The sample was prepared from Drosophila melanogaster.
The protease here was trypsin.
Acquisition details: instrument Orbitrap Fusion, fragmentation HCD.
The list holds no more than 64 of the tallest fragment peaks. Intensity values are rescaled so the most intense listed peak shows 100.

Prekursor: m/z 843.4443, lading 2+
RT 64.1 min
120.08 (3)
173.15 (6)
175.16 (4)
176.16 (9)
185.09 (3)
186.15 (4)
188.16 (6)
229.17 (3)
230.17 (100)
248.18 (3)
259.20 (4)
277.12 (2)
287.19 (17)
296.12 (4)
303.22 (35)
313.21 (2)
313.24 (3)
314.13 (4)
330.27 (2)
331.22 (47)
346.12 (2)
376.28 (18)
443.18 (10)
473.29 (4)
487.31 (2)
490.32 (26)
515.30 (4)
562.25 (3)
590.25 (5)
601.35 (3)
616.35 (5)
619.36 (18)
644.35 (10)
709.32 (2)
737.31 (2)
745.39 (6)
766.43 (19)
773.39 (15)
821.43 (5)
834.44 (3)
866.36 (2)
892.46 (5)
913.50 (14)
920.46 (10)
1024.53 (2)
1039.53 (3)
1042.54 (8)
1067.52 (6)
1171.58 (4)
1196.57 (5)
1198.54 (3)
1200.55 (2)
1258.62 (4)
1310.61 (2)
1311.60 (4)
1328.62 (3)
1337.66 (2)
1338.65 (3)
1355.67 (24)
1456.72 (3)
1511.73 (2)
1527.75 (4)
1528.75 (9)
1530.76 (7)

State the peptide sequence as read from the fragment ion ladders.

Given a precursor m/z of 843.4443 and a charge of 2+, the neutral mass equals 1684.874 Da.

y ions in order from the C-terminus, measured from water plus a proton (19.018):
y1 376.28: +357.26 = K(+229.16)
y2 490.32: +114.04 = N
y3 619.36: +129.04 = E
y4 766.43: +147.07 = F
y5 913.50: +147.07 = F
y6 1042.54: +129.04 = E
y7 1171.58: +129.04 = E
y8 1258.62: +87.04 = S
y9 1355.67: +97.05 = P
What is left from the last y ion to MH+: 330.21 = T with the terminal +229.16

For the b series, read from the N-terminus and start from a proton (1.007):
b1 331.22: +330.21 = T with the terminal +229.16
b3 515.30: +184.08 = maybe P + S; order not shown
b4 644.35: +129.05 = E
b5 773.39: +129.04 = E
b6 920.46: +147.07 = F
b7 1067.52: +147.06 = F
b8 1196.57: +129.05 = E
b9 1310.61: +114.04 = N
The last b ion falls 357.26 short of MH+ minus water, which corresponds to K(+229.16)

The peptide comes out as (tmt)-TPSEEFFENK(tmt), calculated mass 1684.871 Da.

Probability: 0.99
Peak annotations: immonium F = 120.08, internal-PS = 185.09, tag ion = 230.17, internal-EF = 277.12, internal-PSE-H2O = 296.12, a1 = 303.22, internal-PSE = 314.13, b1 = 331.22, internal-SEE = 346.12, y1 = 376.28, internal-PSEE = 443.18, y2-NH3 = 473.29, a3 = 487.31, y2 = 490.32, b3 = 515.30, internal-PSEEF = 590.25, y3-H2O = 601.35, a4 = 616.35, y3 = 619.36, b4 = 644.35, internal-PSEEFF = 737.31, a5 = 745.39, y4 = 766.43, b5 = 773.39, p-H2O^2 = 834.44, a6 = 892.46, y5 = 913.50, b6 = 920.46, y6-H2O = 1024.53, a7 = 1039.53, y6 = 1042.54, b7 = 1067.52, y7 = 1171.58, b8 = 1196.57, y8 = 1258.62, b9 = 1310.61, y9-H2O = 1337.66, y9-NH3 = 1338.65, y9 = 1355.67